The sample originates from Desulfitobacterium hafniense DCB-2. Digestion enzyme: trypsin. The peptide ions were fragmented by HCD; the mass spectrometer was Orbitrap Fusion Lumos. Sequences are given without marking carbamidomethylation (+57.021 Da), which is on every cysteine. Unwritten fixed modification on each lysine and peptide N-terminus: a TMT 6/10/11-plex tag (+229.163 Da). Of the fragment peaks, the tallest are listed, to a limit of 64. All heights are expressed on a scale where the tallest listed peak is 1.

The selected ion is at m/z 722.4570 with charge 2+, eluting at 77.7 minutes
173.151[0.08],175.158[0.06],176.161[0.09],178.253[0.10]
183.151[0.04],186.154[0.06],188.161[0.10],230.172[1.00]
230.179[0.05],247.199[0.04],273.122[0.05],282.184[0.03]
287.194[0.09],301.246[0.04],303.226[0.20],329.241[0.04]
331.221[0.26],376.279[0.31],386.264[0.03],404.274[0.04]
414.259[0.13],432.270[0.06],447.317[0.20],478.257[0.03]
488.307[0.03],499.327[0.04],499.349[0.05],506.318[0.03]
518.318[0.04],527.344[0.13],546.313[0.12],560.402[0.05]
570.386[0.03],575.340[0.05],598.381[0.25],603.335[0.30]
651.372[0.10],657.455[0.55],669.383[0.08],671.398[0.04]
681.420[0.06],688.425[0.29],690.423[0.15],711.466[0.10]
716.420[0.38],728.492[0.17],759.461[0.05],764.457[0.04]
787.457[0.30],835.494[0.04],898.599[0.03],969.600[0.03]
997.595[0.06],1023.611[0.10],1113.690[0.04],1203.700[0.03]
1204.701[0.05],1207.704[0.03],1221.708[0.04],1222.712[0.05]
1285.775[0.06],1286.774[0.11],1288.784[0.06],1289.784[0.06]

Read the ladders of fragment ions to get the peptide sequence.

Precursor (2+) at m/z 722.4570: neutral mass 1442.899 Da.

y ladder from the C-terminus, baseline water + proton = 19.018:
y1 376.279: +357.261 = K(+229.16)
y2 447.317: +71.038 = A
y3 560.402: +113.085 = L/I
y4 657.455: +97.053 = P
y5 728.492: +71.037 = A
y7 898.599: +170.107 = a mass that would fit A + V, or G + L/I
y9 1113.690: +215.091 = a mass that would fit N + T, or Q + S
End of the y ladder to MH+: 330.22 = T with the terminal +229.16

b ladder as read from the N-terminus, with a proton (1.007) as the base:
b1 331.221: +330.214 = T with the terminal +229.16
b2 432.270: +101.049 = T
b3 546.313: +114.043 = N
b4 603.335: +57.022 = G
b5 716.420: +113.085 = L/I
b6 787.457: +71.037 = A
b8 997.595: +210.138 = a mass that would fit L/I + P
Step from the final b ion to the whole peptide (MH+ - H2O): 428.30 = a mass that would fit A + K(+229.16)

The match is TTNGLAPLAK (calculated mass 1442.886 Da). The ladders do not distinguish L from I.

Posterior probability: 0.99
Fragment assignments:
* 230.172 = intact tag
* 657.455 = y4
* 716.420 = b5
* 376.279 = y1
* 603.335 = b4
* 787.457 = b6
* 688.425 = a5
* 331.221 = b1
* 303.226 = a1
* 447.317 = y2
* 728.492 = y5
* 414.259 = b2-H2O
* 546.313 = b3
* 711.466 = y5-NH3
* 997.595 = b8
* 432.270 = b2
* 575.340 = a4
* 759.461 = a6
* 560.402 = y3
* 273.122 = internal TNG
* 518.318 = a3
* 404.274 = a2
* 1113.690 = y9
* 898.599 = y7
* 282.184 = internal LAP
* 969.600 = a8